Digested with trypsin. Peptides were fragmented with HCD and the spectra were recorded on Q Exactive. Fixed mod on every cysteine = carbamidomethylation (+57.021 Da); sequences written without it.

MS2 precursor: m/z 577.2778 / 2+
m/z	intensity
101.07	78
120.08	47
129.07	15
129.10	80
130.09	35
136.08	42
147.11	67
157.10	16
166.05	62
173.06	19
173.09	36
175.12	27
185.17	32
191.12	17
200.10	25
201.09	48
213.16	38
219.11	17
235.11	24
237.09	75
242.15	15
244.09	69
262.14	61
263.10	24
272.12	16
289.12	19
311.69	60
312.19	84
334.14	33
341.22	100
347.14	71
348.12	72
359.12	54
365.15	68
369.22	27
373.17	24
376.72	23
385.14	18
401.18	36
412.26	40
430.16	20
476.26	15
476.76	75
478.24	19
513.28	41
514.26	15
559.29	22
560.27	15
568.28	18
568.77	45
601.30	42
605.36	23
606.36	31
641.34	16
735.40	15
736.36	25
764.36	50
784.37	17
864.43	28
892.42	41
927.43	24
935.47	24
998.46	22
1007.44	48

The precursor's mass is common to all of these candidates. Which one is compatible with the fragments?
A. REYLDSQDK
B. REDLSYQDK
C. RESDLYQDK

REDLSYQDK, option B. Matches (b and y ions) = 5 for A, 8 for B and 6 for C.

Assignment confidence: 99%
Marked peaks: imm. Q = 101.07, y1-H2O = 129.10, y1-NH3 = 130.09, imm. Y = 136.08, y1 = 147.11, y2 = 262.14, y3-NH3 = 373.17, b3 = 401.18, b4 = 514.26, precursor-H2O++ = 568.28, precursor-NH3++ = 568.77, b5 = 601.30, a6 = 736.36, b6 = 764.36, b7 = 892.42, b8 = 1007.44